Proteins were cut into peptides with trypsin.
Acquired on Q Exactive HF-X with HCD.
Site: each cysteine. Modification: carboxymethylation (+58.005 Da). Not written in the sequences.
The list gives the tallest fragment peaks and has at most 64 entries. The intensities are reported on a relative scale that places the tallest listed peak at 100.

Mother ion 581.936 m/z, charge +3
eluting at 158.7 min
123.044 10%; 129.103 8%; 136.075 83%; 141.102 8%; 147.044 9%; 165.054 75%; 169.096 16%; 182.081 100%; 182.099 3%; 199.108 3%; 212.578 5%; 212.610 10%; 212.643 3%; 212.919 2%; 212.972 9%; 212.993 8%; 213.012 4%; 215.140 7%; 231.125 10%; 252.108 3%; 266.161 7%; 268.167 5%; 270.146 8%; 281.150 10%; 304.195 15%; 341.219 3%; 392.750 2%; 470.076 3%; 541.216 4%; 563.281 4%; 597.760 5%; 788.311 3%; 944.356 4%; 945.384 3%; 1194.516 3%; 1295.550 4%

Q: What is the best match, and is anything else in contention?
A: KHNNCMASHLTPAVY
Match probability: 0.99

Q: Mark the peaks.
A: [(182.081, "y1"), (281.150, "y2"), (266.161, "b2"), (944.356, "b8"), (541.216, "b9^2"), (1194.516, "b10"), (597.760, "b10^2"), (1295.550, "b11"), (141.102, "int(PA-28)"), (169.096, "int(PA)"), (199.108, "int(TP)"), (215.140, "int(LT)"), (252.108, "int(HN)"), (268.167, "int(PAV)"), (270.146, "int(TPA)"), (136.075, "imm. Y")]